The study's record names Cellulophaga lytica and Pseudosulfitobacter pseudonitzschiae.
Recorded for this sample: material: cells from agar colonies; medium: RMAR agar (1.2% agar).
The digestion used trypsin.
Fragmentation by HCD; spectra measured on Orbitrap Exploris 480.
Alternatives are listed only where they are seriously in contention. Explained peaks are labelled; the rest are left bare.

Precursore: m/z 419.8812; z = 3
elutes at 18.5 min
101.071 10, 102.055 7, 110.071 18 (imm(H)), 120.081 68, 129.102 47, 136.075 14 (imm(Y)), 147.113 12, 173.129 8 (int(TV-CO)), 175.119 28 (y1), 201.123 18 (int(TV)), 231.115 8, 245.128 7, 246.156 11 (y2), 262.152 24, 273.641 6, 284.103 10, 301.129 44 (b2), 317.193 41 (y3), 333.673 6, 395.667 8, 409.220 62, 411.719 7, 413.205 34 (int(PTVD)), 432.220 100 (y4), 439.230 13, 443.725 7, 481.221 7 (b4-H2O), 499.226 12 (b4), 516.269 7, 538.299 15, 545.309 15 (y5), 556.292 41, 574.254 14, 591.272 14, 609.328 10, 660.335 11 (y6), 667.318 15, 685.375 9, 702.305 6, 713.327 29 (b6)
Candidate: YHPTVDIDAAR
Confidence in the match: confident, 99%
Modified residues: none
Chemical formula: C55H84N16O18
Monoisotopic mass: 1256.6149 Da
Mass error: +5.4 ppm
Intensity explained: 47%
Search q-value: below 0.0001
Source protein: Glutamate dehydrogenase (Celly_1161, F0RFP1)
Protein positions: 81-91